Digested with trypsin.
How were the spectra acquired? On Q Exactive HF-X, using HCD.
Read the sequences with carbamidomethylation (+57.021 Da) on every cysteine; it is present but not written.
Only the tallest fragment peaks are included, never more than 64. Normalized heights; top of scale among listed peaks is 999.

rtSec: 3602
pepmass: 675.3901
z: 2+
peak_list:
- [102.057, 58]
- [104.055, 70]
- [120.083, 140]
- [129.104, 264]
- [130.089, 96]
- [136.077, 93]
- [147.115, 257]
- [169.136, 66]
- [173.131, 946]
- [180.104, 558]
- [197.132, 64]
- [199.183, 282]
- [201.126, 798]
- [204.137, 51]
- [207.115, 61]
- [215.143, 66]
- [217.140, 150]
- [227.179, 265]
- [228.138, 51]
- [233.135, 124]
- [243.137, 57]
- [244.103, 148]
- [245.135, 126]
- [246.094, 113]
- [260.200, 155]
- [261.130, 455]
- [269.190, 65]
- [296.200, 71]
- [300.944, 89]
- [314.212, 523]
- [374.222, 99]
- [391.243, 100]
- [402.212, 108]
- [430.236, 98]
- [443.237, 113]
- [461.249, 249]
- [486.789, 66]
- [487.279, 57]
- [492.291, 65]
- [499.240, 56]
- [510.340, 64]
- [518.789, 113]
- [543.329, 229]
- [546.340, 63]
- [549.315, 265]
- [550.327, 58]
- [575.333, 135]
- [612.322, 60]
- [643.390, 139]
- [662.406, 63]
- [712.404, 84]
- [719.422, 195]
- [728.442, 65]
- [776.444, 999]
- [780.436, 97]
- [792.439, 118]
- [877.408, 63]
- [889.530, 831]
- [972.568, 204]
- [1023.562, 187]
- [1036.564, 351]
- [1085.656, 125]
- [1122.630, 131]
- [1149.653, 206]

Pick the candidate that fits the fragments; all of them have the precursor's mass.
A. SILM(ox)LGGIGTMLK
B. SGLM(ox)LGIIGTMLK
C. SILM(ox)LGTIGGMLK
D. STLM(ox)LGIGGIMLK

Pick A, SILM(ox)LGGIGTMLK.

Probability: 0.99
Interpreted peaks: y1 = 147.115, y2 = 260.200, y3 = 391.243, y4 = 492.291, y5 = 549.315, y6 = 662.406, y7 = 719.422, y8 = 776.444, y9 = 889.530, y10 = 1036.564, y10^2 = 518.789, y11 = 1149.653, y11^2 = 575.333, b2 = 201.126, b3 = 314.212, b4 = 461.249, y1-H2O = 129.104, y1-NH3 = 130.089, y10-CH4SO = 972.568, y10-CH4SO^2 = 486.789, y11-CH4SO = 1085.656, y11-CH4SO^2 = 543.329, b3-H2O = 296.200, b4-H2O = 443.237, a2 = 173.131, prec-CH4SO^2 = 643.390, int. IL-CO = 199.183, int. ML-CO = 217.140, int. IL = 227.179, int. LGG = 228.138, int. LM(ox)-CO = 233.135, int. ML = 245.135, int. LM(ox) = 261.130, immonium M = 104.055